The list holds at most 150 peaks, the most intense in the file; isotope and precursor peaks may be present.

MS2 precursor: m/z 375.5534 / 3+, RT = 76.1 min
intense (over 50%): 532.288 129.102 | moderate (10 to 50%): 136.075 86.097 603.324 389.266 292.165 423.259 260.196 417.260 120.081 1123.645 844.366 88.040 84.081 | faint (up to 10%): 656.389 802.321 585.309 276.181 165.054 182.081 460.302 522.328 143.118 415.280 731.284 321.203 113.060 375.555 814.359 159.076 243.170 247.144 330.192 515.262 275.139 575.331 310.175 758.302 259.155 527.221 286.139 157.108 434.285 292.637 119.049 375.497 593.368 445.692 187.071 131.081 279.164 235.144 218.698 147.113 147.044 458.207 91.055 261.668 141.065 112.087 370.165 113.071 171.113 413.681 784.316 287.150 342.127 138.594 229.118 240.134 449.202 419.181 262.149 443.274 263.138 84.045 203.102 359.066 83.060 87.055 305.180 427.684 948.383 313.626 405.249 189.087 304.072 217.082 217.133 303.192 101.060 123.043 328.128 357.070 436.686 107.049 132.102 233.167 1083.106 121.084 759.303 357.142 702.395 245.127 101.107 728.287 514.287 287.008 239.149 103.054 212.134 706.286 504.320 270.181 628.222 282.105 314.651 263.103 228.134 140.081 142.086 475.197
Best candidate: RFIDAVYKL (confidence 0.99)
Modifications: none | Molecular formula: C54H85N13O13 | Calculated mass: 1123.6390 Da | Error: -0.5 ppm | Bonds covered: 6 of 8
Marked peaks: b4+ 532.288, immonium Y 136.075, immonium L/I 86.097, b5+ 603.324, a3+ 389.266, internal-YK 292.165, y3+ 423.259, y2+ 260.196, b3+ 417.260, immonium F 120.081, immonium D 88.040, immonium K-NH3 84.081, b5-H2O+ 585.309, a2+ 276.181, y4+ 522.328, internal-AV-CO 143.118, prec+++ 375.555, internal-DA-CO 159.076, y2-NH3+ 243.170, b4-NH3+ 515.262, a5+ 575.331, internal-DAV 286.139, y5+ 593.368, internal-DA 187.071, internal-VY-CO 235.144, y4++ 261.668, immonium R-NH3 112.087, internal-AV 171.113, b2-NH3+ 287.150, internal-ID 229.118, internal-DAVY 449.202, internal-VY 263.138, y3-H2O+ 405.249, y1+ 132.102, immonium F 13C 121.084, b6+ 702.395, immonium K 101.107, y3++ 212.134, y4-H2O+ 504.320

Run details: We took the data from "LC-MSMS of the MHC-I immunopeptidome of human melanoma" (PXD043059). The analysed material came from Homo sapiens. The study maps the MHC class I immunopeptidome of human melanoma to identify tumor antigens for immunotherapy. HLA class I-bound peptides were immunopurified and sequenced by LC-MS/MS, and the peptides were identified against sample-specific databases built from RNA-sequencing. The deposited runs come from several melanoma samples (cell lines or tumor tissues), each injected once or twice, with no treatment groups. The sample: extract: MHC class I immunoprecipitated peptides. Digestion protocol: none (no protease). Tandem mass spectra were obtained on orbitrap.